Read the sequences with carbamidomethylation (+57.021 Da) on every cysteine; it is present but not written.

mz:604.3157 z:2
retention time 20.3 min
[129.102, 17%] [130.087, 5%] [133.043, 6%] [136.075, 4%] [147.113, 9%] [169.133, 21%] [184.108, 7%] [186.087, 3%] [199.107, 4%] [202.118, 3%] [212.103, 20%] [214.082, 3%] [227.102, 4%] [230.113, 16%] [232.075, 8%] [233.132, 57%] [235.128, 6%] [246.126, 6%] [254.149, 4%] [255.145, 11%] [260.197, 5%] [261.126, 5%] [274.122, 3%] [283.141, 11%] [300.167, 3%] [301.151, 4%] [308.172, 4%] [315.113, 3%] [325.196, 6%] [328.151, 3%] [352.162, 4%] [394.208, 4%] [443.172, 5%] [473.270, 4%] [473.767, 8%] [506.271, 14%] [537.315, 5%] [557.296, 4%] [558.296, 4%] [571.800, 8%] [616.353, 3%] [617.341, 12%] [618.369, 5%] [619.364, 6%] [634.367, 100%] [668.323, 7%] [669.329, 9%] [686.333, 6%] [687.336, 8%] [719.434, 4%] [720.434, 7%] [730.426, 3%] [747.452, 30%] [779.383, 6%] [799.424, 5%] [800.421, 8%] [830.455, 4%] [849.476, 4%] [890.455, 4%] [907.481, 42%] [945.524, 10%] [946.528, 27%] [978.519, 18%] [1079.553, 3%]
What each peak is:
* 147.113 = y1 +K
* 537.315 = y4 +ARY
* 634.367 = y5 +P
* 747.452 = y6 +L
* 907.481 = y7 +C
* 978.519 = y8 +A
* 230.113 = b3 +AGT
* 301.151 = b4 +A
* 129.102 = y1-H2O
* 130.087 = y1-NH3
* 617.341 = y5-NH3
* 730.426 = y6-NH3
* 890.455 = y7-NH3
* 212.103 = b3-H2O
* 283.141 = b4-H2O
* 443.172 = b5-H2O
* 202.118 = a3
* 232.075 = internal AC
* 246.126 = internal CL-CO
* 274.122 = internal CL
* 325.196 = internal PAR
* 133.043 = Imm-C(cam)
* 136.075 = Imm-Y
Candidates:
* AGTACLPARYK (almost certain)
Molecular formula: C52H86N16O15S | Monoisotopic mass: 1206.6179 Da | Mass error: -0.9 ppm | Neutral mass: 1206.617 Da

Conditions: Sample details: run type: standard. The technique used to fragment the peptides was HCD. The peptides are synthetic standards.